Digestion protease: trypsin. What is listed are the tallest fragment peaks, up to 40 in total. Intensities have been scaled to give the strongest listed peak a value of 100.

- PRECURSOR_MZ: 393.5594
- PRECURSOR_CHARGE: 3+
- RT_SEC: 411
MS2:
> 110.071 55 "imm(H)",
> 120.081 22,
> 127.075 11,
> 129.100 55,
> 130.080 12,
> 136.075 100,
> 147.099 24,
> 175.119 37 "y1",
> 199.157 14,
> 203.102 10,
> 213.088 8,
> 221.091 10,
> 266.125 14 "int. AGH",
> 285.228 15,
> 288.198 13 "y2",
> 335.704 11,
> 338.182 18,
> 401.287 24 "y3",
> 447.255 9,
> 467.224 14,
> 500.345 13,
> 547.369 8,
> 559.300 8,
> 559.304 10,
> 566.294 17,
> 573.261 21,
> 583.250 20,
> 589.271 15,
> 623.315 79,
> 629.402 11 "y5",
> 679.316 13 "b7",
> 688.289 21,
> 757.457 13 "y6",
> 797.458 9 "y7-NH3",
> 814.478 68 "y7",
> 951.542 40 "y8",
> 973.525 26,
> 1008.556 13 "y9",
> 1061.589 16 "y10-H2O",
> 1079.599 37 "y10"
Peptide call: VAGHGQEVLIR
Match confidence: confident, 99%
Alternative assignments: none
Modifications: none | Formula: C51H87N17O15 | Calculated monoisotopic mass: 1177.6568 Da | Precursor mass error: -0.3 ppm | Intensity explained: 39% | Cleavages seen: 10 of 10 | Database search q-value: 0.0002 | Neutral mass: 1177.656 Da | Termini: one end was not made by the enzyme | Stretches of unproven order: none